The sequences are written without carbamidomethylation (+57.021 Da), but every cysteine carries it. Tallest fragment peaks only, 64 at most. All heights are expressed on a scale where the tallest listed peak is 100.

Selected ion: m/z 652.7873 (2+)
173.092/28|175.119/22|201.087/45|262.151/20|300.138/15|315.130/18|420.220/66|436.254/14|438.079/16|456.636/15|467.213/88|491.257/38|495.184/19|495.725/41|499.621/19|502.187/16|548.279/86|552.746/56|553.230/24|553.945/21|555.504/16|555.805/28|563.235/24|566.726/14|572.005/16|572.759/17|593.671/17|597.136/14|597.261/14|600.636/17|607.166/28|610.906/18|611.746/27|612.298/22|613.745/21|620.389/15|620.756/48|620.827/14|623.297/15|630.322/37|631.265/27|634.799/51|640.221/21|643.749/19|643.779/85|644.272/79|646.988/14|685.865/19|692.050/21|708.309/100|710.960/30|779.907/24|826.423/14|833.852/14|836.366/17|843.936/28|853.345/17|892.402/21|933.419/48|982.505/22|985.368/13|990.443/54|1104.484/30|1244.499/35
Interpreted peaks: 175.12 (y1 +R); 262.15 (y2 +S); 420.22 (y4 +GT); 491.26 (y5 +A); 548.28 (y6 +G); 708.31 (y7 +C); 836.37 (y8 +Q); 933.42 (y9 +P); 467.21 (y9++); 990.44 (y10 +G); 495.73 (y10++); 1104.48 (y11 +N); 552.75 (y11++); 201.09 (b2 +AE); 315.13 (b3 +N); 597.26 (b6 +GPQ); 173.09 (a2); 643.78 (precursor-H2O++); 644.27 (precursor-NH3++)
Peptide candidates:
- AENGPQCGAGTSR (0.99)
Modified residues: only the fixed ones | Elemental formula: C49H81N19O21S | Monoisotopic mass: 1303.5575 Da | Source protein: Uncharacterized protein (TGME49_228150, S8F1C5) | Location: 857-869 | Organism: Toxoplasma gondii | Measured neutral mass: 1303.560 Da

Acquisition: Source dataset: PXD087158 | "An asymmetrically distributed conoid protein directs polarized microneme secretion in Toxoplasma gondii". Sample from Toxoplasma gondii ME49. Sample details: extract: streptavidin enrichment of biotinylated proteins, in-gel tryptic digest. Digest: trypsin.